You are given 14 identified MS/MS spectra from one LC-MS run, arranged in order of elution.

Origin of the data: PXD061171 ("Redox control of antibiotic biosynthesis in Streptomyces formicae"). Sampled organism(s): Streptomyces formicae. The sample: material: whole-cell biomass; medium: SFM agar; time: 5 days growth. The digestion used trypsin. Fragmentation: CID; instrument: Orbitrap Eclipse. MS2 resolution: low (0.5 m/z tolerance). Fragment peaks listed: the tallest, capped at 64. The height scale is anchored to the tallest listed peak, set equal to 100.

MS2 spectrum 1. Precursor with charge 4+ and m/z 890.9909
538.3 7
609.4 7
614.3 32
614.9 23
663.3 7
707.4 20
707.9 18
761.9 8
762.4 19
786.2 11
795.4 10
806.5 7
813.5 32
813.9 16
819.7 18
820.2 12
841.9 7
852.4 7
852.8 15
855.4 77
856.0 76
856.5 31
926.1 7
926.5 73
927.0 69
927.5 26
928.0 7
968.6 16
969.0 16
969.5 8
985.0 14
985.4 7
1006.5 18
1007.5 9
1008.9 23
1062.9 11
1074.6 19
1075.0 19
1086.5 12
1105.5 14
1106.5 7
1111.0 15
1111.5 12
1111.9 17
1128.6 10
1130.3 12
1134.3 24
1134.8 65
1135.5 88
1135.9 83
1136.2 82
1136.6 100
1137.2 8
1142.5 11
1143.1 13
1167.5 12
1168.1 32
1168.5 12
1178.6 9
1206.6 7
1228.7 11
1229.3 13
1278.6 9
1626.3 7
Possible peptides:
1. [TMTpro]-AEETAAEVTAK[TMTpro]PEPDADK[TMTpro]GEASK[TMTpro] 99%
Chemical formula: C129[13C]28H258N30[15N]8O53
Share of listed intensity explained: 36%
Annotation: y2 = 538.3; y3 = 609.4; y6 2+ = 614.3; a4 or y8 2+ = 707.4; y13 3+ = 762.4; y5 = 795.4; b5 = 806.5; y10 2+ = 813.5; y15 3+ = 819.7; y16 3+ = 852.8; b11 2+ = 855.4; y12 2+ = 926.5; b13 2+ = 968.6; b20 3+ = 985.0; b7 = 1006.5; b7 isotope = 1007.5; b21 3+ or b14-NH3 2+ = 1008.9; y22 3+ = 1062.9; b15 2+ = 1075.0; b8 = 1105.5; b8 isotope = 1106.5; y13 2+ = 1143.1; b17 2+ = 1168.1; y14 2+ or a9 = 1178.6; b9 = 1206.6; y15 2+ = 1228.7; y16 2+ = 1278.6

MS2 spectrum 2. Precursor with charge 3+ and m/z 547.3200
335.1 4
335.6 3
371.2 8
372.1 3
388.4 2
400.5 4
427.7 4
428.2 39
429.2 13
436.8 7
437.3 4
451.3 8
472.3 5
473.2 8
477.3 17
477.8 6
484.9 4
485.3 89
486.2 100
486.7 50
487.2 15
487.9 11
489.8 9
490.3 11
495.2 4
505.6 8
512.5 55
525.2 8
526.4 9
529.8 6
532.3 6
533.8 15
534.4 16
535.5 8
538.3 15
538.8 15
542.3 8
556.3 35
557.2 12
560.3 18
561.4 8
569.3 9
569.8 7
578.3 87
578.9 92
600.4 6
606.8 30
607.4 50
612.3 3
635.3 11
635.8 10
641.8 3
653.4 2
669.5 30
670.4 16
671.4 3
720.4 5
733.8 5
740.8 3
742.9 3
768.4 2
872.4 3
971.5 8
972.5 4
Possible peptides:
1. [TMTpro]-PASPGTGVIAGGPVR 90%
Chemical formula: C66[13C]7H123N19[15N]2O21
Share of listed intensity explained: 56%
Annotation: y7 2+ = 335.1; y3 = 371.2; y3 isotope = 372.1; y4 = 428.2; y4 isotope = 429.2; b7 2+ = 436.8; b2 = 473.2; b8-H2O 2+ = 477.3; y5 = 485.3; b8 2+ = 486.2; b9-H2O 2+ = 533.8; y6-H2O = 538.3; b3-H2O = 542.3; y6 = 556.3; y6 isotope = 557.2; b3 = 560.3; b3 isotope = 561.4; b10-H2O 2+ = 569.3; b10 2+ = 578.3; b11 2+ = 606.8; b12 2+ = 635.3; y7 = 669.5; y7 isotope = 670.4; y8 = 768.4; b8 = 971.5; b8 isotope = 972.5

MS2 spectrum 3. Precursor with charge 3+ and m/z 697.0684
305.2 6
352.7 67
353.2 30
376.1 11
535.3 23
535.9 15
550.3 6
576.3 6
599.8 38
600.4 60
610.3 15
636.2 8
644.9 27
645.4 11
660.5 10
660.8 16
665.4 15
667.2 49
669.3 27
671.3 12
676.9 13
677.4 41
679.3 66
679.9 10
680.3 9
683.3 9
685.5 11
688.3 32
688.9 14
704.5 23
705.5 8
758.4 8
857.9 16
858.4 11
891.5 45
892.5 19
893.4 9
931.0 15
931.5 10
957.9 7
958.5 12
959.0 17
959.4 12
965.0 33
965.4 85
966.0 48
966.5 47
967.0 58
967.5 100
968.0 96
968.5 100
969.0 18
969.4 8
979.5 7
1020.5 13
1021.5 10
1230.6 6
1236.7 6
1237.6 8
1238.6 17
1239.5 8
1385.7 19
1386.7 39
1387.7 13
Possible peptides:
1. [TMTpro]-ATVSLDELHDPK[TMTpro]R 90%
Chemical formula: C79[13C]14H155N21[15N]4O28
Share of listed intensity explained: 21%
Annotation: y3 2+ = 352.7; b1 = 376.1; y6 2+ = 535.3; b3 = 576.3; y7 2+ = 599.8; b9 2+ = 636.2; b4-H2O = 645.4; y3 = 704.5; y3 isotope = 705.5; b5-H2O = 758.4; y12 2+ = 857.9; b6 = 891.5; b6 isotope = 892.5; b12 2+ = 958.5; b7 = 1020.5; b7 isotope = 1021.5; b10 = 1385.7

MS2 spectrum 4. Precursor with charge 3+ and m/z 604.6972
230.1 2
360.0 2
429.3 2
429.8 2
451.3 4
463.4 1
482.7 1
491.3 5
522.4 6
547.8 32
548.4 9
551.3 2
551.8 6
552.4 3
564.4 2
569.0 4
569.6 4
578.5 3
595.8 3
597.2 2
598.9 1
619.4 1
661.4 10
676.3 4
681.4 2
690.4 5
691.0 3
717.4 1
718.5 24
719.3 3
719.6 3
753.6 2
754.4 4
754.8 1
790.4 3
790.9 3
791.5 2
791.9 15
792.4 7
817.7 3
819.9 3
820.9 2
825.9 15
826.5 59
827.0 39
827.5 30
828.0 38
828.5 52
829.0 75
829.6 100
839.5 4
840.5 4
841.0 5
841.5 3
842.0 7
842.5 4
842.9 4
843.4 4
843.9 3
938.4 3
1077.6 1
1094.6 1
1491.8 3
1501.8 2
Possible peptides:
1. [TMTpro]-WQGYVRPVAK[TMTpro] 90%
Chemical formula: C73[13C]14H136N18[15N]4O19
Share of listed intensity explained: 15%
Annotation: y1 = 451.3; b1 = 491.3; y2 = 522.4; b6 2+ = 547.8; y7 2+ = 569.0; b2 = 619.4; y9 2+ = 661.4; b3 = 676.3; b9 2+ = 681.4; y4 = 718.5; b4 = 839.5; b5 = 938.4; b6 = 1094.6

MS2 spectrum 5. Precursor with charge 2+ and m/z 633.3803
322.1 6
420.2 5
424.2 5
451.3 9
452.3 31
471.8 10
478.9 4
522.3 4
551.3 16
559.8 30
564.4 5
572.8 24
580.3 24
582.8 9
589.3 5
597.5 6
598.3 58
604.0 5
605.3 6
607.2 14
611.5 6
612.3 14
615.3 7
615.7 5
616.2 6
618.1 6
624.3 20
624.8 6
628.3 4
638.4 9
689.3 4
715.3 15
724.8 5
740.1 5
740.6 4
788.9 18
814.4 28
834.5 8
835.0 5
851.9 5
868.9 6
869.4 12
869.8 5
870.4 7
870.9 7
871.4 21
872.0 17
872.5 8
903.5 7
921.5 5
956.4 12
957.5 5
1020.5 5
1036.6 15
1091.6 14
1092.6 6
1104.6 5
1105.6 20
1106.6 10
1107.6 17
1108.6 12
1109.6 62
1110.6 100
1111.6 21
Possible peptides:
1. [TMTpro]-FVSPVSVAR 99%
Chemical formula: C52[13C]7H97N13[15N]2O15
Share of listed intensity explained: 20%
Annotation: a1 = 424.2; b1 = 452.3; b2 = 551.3; parent-H2O 2+ = 624.3; y6 = 628.3; b3 = 638.4; y7 = 715.3; y8 = 814.4; b5 = 834.5; b6-H2O = 903.5; b6 = 921.5; b7 = 1020.5; b8 = 1091.6; b8 isotope = 1092.6

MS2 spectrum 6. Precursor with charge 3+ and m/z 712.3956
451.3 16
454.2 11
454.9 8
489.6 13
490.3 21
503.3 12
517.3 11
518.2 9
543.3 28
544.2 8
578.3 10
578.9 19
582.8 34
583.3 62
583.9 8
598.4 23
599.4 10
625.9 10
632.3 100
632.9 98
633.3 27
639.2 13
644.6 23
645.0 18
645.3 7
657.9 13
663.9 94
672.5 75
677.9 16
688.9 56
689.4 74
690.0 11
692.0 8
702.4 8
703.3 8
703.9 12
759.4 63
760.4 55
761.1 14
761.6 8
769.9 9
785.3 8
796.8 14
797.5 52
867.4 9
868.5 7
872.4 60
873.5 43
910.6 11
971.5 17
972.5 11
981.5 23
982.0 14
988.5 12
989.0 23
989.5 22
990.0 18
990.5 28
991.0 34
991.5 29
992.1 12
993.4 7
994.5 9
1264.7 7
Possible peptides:
1. [TMTpro]-HGVPVLAGEVIDTPEAAR 99%
Chemical formula: C88[13C]7H156N24[15N]2O29
Share of listed intensity explained: 34%
Annotation: b6 2+ = 454.2; y5 = 543.3; y5 isotope = 544.2; b9 2+ = 583.3; b3 = 598.4; b3 isotope = 599.4; b10 2+ = 632.3; b11 2+ = 688.9; y7 = 759.4; y15 2+ = 769.9; b13 2+ = 796.8; y8 = 872.4; y8 isotope = 873.5; y9 = 971.5; y9 isotope = 972.5; b17 2+ = 981.5

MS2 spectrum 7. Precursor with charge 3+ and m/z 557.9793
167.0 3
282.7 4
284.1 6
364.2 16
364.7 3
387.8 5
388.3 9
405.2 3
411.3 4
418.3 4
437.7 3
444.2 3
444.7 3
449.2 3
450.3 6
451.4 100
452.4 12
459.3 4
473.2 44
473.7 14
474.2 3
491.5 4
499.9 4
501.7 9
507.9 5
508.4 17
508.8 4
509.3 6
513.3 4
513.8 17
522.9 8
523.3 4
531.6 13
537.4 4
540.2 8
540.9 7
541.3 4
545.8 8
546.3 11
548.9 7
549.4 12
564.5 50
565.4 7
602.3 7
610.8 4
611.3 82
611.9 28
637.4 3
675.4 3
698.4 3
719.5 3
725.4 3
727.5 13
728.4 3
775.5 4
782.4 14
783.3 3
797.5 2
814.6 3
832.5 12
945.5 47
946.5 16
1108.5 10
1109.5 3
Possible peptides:
1. [TMTpro]-FDGTGYYLK[TMTpro] 99%
Chemical formula: C67[13C]14H120N12[15N]4O21
Share of listed intensity explained: 49%
Annotation: y2 2+ = 282.7; y3 2+ = 364.2; y1 = 451.4; b6 2+ = 473.2; b7-H2O 2+ = 545.8; b2-H2O = 549.4; y2 = 564.5; y2 isotope = 565.4; y8 2+ = 610.8; b4 = 725.4; y3 = 727.5; y3 isotope = 728.4; b5 = 782.4; b5 isotope = 783.3; b6 = 945.5; b6 isotope = 946.5; b7 = 1108.5; b7 isotope = 1109.5

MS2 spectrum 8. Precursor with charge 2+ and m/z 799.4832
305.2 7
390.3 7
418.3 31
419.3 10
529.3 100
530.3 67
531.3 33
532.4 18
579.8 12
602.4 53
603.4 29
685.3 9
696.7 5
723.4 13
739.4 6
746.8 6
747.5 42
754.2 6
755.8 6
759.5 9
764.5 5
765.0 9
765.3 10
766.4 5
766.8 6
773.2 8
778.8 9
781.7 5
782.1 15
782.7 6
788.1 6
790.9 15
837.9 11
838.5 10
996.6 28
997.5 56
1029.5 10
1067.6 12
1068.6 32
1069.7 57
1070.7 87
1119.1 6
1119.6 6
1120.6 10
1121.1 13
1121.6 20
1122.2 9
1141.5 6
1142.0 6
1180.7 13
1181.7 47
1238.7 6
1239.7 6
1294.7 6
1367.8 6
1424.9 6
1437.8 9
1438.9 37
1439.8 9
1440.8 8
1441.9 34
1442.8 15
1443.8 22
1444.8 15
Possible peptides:
1. [TMTpro]-LLAPVGVDAPSVR 90%
Chemical formula: C66[13C]7H125N17[15N]2O20
Share of listed intensity explained: 26%
Annotation: a1 = 390.3; b1 = 418.3; b1 isotope = 419.3; y5 = 529.3; b3 = 602.4; y10 = 996.6; y11 = 1067.6; b8 = 1069.7; y12 = 1180.7

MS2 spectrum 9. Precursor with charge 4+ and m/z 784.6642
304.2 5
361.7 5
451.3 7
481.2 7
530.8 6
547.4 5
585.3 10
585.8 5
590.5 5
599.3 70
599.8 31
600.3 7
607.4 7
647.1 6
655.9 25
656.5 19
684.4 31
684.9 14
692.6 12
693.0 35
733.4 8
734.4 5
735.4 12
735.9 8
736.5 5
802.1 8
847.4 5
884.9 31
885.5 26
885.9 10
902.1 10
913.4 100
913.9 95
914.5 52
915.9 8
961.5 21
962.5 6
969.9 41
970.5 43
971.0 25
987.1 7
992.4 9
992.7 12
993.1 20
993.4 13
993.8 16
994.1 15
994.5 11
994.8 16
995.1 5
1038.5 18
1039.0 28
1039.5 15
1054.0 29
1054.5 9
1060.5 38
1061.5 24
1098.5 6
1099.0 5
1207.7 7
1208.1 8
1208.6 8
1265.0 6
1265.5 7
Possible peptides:
1. [TMTpro]-ELGENNVHIGPSDYVAWLDDRK[TMTpro] 99%
Chemical formula: C127[13C]14H217N33[15N]4O43
Share of listed intensity explained: 45%
Annotation: y2 2+ = 304.2; y3 2+ = 361.7; y1 = 451.3; b2 = 547.4; b8 2+ = 599.3; y2 = 607.4; b9 2+ = 655.9; b10 2+ = 684.4; y15 3+ = 693.0; b4 = 733.4; b4 isotope = 734.4; y9 2+ = 735.4; b5 = 847.4; y12 2+ = 884.9; y13 2+ = 913.4; b14 2+ = 915.9; b6 = 961.5; b6 isotope = 962.5; y14 2+ = 970.5; y15 2+ = 1039.0; b7 = 1060.5; b7 isotope = 1061.5; b20 2+ = 1265.0

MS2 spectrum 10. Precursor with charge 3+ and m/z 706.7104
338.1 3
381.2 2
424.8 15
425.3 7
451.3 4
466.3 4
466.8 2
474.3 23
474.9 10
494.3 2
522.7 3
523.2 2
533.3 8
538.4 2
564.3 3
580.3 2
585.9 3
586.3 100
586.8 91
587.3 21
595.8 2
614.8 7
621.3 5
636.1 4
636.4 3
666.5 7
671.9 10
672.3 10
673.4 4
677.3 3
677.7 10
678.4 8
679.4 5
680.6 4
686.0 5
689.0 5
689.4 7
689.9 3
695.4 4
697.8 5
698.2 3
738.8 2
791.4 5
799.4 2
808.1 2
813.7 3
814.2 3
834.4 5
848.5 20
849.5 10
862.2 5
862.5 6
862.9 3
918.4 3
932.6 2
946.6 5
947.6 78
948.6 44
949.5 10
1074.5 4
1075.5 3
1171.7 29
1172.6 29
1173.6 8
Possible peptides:
1. [TMTpro]-EVPAFVPPADLGPGEYR 98%
Chemical formula: C92[13C]7H149N21[15N]2O28
Share of listed intensity explained: 50%
Annotation: y2 = 338.1; b5 2+ = 424.8; b6 2+ = 474.3; b2 = 533.3; y11 2+ = 586.3; y5 = 621.3; y6 = 678.4; y7 = 791.4; b5 = 848.5; b5 isotope = 849.5; b6 = 947.6; b6 isotope = 948.6; y10 = 1074.5; y11 = 1171.7

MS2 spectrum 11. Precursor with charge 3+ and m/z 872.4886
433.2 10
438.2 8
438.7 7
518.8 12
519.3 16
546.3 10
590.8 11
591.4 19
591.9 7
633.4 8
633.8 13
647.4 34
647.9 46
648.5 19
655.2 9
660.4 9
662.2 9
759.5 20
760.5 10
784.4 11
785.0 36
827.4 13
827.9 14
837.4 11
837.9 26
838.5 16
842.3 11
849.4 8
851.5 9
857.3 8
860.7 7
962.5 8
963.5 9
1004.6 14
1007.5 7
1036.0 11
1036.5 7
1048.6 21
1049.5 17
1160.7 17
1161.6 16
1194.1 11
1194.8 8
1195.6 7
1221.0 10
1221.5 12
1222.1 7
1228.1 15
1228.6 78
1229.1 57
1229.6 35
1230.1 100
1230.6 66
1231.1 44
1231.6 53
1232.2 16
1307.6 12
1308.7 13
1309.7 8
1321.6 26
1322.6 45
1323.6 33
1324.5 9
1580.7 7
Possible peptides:
1. [TMTpro]-GALGGVSSDFLFGVEPNK[TMTpro]GR 90%
Chemical formula: C105[13C]14H189N27[15N]4O34
Share of listed intensity explained: 19%
Annotation: b2 = 433.2; y5 2+ = 438.2; b3 = 546.3; y13 3+ = 590.8; b11 2+ = 655.2; b5 = 660.4; b6 = 759.5; y11 2+ = 784.4; y12 2+ = 842.3; y6 = 1004.6; y16 2+ = 1007.5; y17 2+ = 1036.0; b9 = 1048.6; b9 isotope = 1049.5; y8 = 1160.7; b19 2+ = 1221.5; y9 = 1307.6; b11 = 1308.7; b11 isotope = 1309.7

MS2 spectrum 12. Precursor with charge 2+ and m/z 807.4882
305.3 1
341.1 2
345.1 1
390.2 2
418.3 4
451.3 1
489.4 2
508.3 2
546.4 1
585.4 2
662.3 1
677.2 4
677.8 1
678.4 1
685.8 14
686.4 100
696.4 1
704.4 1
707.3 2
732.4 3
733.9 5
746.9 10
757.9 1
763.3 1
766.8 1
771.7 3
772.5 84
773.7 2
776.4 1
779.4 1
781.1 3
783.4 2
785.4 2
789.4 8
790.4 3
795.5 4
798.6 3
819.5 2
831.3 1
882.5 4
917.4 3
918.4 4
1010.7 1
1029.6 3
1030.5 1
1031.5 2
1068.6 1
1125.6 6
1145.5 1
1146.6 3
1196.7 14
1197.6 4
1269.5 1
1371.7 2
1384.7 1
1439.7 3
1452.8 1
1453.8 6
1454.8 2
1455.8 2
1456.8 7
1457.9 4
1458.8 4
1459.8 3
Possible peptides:
1. [TMTpro]-IAGWSPLPLTVR 90%
Chemical formula: C70[13C]7H125N17[15N]2O18
Share of listed intensity explained: 14%
Annotation: b1 = 418.3; b2 = 489.4; y5 = 585.4; b4 = 732.4; y7 = 795.5; parent-H2O 2+ = 798.6; y8 = 882.5; b7 = 1029.6; b7 isotope = 1030.5; y10 = 1125.6; y11 = 1196.7; y11 isotope = 1197.6; b11 = 1439.7

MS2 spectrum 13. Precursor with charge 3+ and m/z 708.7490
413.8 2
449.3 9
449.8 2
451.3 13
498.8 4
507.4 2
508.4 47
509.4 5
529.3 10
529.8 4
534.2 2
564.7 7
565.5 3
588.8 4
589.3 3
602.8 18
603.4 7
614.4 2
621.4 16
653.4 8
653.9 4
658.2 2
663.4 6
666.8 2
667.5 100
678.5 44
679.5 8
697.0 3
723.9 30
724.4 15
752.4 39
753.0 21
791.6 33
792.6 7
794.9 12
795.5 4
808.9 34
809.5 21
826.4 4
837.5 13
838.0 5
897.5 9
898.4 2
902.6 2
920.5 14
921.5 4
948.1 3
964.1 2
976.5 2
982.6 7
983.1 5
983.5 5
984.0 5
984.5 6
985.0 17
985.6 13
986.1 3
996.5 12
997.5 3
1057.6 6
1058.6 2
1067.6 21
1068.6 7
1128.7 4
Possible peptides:
1. [TMTpro]-SSLAYAVAHELGLGK[TMTpro] 99%
Chemical formula: C84[13C]14H160N20[15N]4O27
Share of listed intensity explained: 73%
Annotation: b6 2+ = 449.3; y1 = 451.3; b7 2+ = 498.8; y2 = 508.4; y2 isotope = 509.4; y7 2+ = 529.3; b9 2+ = 602.8; y9 2+ = 614.4; y3 = 621.4; b4 = 663.4; b10 2+ = 667.5; y4 = 678.5; y4 isotope = 679.5; b11 2+ = 723.9; b12 2+ = 752.4; y5 = 791.6; y5 isotope = 792.6; b13 2+ = 808.9; b5 = 826.4; b14 2+ = 837.5; b6 = 897.5; b6 isotope = 898.4; y6-H2O = 902.6; y6 = 920.5; y6 isotope = 921.5; b7 = 996.5; b7 isotope = 997.5; y7 = 1057.6; y7 isotope = 1058.6; b8 = 1067.6; b8 isotope = 1068.6; y8 = 1128.7

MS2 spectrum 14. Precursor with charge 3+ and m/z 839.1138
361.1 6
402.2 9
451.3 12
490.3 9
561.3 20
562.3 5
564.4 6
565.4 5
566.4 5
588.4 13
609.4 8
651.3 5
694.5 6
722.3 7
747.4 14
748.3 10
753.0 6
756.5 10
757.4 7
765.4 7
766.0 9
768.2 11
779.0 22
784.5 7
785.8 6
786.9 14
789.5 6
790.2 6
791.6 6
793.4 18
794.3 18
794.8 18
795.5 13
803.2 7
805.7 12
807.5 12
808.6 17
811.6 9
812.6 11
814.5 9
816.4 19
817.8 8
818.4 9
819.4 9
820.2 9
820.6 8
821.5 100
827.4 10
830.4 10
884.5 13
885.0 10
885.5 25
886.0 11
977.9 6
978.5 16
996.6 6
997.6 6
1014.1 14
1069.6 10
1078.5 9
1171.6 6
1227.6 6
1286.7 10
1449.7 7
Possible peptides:
1. [TMTpro]-LAVPVLVDNDANTAAWAEWR 90%
Chemical formula: C108[13C]7H176N28[15N]2O33
Share of listed intensity explained: 19%
Annotation: y2 = 361.1; y3 = 490.3; y4 = 561.3; y4 isotope = 562.3; b3 or y10 2+ = 588.4; y5 = 747.4; a5 = 756.5; b5 = 784.5; y6 = 818.4; b15 2+ = 885.5; b16 2+ = 977.9; b7 = 996.6; b18 2+ = 1078.5